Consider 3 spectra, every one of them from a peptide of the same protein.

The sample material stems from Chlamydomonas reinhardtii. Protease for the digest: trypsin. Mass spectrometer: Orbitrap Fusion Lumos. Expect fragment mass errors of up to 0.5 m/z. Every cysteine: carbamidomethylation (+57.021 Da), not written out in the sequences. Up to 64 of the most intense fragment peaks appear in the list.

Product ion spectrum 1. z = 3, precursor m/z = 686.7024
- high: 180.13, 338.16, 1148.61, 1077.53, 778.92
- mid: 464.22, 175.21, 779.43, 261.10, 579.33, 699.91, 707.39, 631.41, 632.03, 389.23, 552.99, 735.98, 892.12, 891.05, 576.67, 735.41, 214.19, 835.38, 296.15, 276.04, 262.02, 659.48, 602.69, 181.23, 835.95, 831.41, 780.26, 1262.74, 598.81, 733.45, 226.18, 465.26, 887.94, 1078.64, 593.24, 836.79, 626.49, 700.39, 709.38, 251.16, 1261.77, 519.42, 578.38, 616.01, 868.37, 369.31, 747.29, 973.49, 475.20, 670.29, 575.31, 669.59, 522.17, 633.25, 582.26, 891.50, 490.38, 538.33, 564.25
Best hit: IM[+15.9949]QISAHLAQNKKDFAAR
Reliability: almost certain, 99%
Also possible: -
Annotated peaks: 1148.61 y10 | 1077.53 y9 | 778.92 y14++ | 464.22 y4 | 175.21 y1 | 261.10 b2 | 579.33 y5 | 699.91 y12++ | 707.39 y6 | 631.41 y11++ | 389.23 b3 | 735.41 y13++ | 835.95 y15++ | 1078.64 y9 M+1 | 1261.77 y11 | 973.49 y17++

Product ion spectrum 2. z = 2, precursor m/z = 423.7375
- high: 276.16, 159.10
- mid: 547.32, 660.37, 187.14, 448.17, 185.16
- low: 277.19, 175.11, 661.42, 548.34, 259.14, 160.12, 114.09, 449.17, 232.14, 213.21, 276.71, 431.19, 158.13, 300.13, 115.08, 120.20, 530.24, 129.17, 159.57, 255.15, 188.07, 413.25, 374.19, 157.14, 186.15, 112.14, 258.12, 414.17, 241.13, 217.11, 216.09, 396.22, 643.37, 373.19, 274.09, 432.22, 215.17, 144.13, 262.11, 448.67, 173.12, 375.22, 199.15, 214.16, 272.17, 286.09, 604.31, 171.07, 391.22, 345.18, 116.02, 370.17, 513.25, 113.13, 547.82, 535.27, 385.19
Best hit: SVIVGDTR
Reliability: almost certain, 99%
Also possible: -
Annotated peaks: 276.16 y2 | 159.10 a2 | 547.32 y5 | 660.37 y6 | 187.14 b2 | 448.17 y4 | 175.11 y1 | 661.42 y6 M+1 | 259.14 y2-NH3 | 431.19 y4-NH3 | 158.13 y1-NH3 | 300.13 b3 | 530.24 y5-NH3 | 374.19 y3-NH3 | 157.14 y1-H2O | 432.22 y4-NH3 M+1

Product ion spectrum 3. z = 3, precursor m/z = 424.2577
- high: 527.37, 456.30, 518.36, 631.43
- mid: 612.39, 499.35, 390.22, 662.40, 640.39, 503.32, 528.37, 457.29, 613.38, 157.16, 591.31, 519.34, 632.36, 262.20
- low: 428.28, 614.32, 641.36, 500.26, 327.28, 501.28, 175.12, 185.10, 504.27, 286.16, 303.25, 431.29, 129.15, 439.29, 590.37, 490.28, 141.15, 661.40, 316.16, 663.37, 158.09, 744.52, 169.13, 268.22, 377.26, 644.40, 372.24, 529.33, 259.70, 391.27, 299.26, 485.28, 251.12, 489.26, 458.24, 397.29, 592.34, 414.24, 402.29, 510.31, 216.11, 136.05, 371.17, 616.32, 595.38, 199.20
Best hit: RGLEAILSQRK
Reliability: almost certain, 99%
Also possible: -
Annotated peaks: 527.37 b5 | 456.30 b4 | 518.36 y4 | 631.43 y5 | 640.39 b6 | 528.37 b5 M+1 | 457.29 b4 M+1 | 519.34 y4 M+1 | 632.36 y5 M+1 | 428.28 a4 | 641.36 b6 M+1 | 327.28 b3 | 286.16 y2-NH3 | 303.25 y2 | 431.29 y3 | 439.29 b4-NH3 | 744.52 y6 | 377.26 b7++ | 299.26 a3 | 414.24 y3-NH3

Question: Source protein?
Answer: 30S ribosomal protein S15 (CHLRE_06g264300v5, A8HWZ8).

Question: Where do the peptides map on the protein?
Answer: IMQISAHLAQNKKDFAAR (71-88), RGLEAILSQRK (89-99), SVIVGDTR (124-131).

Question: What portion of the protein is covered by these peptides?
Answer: 37 of 141 residues; coverage 26%.